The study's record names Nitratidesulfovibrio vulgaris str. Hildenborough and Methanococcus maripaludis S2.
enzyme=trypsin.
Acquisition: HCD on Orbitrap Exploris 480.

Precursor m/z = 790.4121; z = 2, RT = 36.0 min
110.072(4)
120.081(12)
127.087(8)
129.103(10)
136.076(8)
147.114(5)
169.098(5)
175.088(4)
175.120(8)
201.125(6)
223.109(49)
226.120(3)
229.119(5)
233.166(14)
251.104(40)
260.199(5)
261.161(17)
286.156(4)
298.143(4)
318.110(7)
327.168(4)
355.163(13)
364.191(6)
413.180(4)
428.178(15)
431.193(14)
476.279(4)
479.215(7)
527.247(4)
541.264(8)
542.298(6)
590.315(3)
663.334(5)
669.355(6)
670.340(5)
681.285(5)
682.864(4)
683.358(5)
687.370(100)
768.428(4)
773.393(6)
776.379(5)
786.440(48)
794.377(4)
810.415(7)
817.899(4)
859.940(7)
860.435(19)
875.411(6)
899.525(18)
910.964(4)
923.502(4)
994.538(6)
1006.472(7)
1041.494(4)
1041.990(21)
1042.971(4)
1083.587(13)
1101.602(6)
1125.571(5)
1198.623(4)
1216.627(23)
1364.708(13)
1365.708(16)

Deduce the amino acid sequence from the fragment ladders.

The uncharged mass of the precursor at m/z 790.4121 (2+) is 1578.810 Da.

y series, read from the C-terminus, starting from water plus a proton (19.018):
y1 147.114: +128.096 = K
y2 260.199: +113.085 = L/I
y4 476.279: +216.080 = a gap that may be C + L/I, or D + T, or E + S (this step gives no order)
y5 590.315: +114.036 = N
y6 687.370: +97.055 = P
y7 786.440: +99.070 = V
y8 899.525: +113.085 = L/I
y? 1101.602: +202.077 = a gap that may be A + M, or C + V, or D + S, or T + T (this step gives no order)
y? 1216.627: +115.025 = D
From the end of the y ladder to the whole peptide (MH+): 363.19 = a gap (residues unknown)

The b ladder begins at 1.007 (a proton) and is read from the N-terminus:
b2 251.104: +250.097 = a gap that may be C + F, or S + Y (this step gives no order)
b3 364.191: +113.087 = L/I
b4 479.215: +115.024 = D
b? 681.285: +202.070 = a gap that may be A + M, or C + V, or D + S (this step gives no order)
b? 794.377: +113.092 = L/I

Combined: [gap 250.097]LD[gap 202.070]LVPN[gap 216.080]LK. These steps give only the mass of each gap. L stands for leucine or isoleucine, which have the same mass.

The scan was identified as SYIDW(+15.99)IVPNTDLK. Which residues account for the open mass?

The gap of 250.097 is SY, calculated 250.095.
The gap of 202.070 is W(+15.99), calculated 202.074.
The gap of 216.080 is TD, calculated 216.075.
Peptide mass: 1578.793 Da (calculated).

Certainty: probable
Marked peaks:
ion	m/z
y1-18	129.103
Y immonium	136.076
y1	147.114
int. ID-28	201.125
a2	223.109
int. ID	229.119
b2	251.104
y2	260.199
int. DW(+15.99)	318.110
b3	364.191
int. PNTD	428.178
int. IDW(+15.99)	431.193
y4	476.279
b4	479.215
int. PNTDL	541.264
y9-18^2	542.298
y5	590.315
y6-18	669.355
y6-17	670.340
b5	681.285
y6	687.370
y7-18	768.428
y7	786.440
b6	794.377
y8	899.525
y9-18	1083.587
y9	1101.602
y10-18	1198.623
y10	1216.627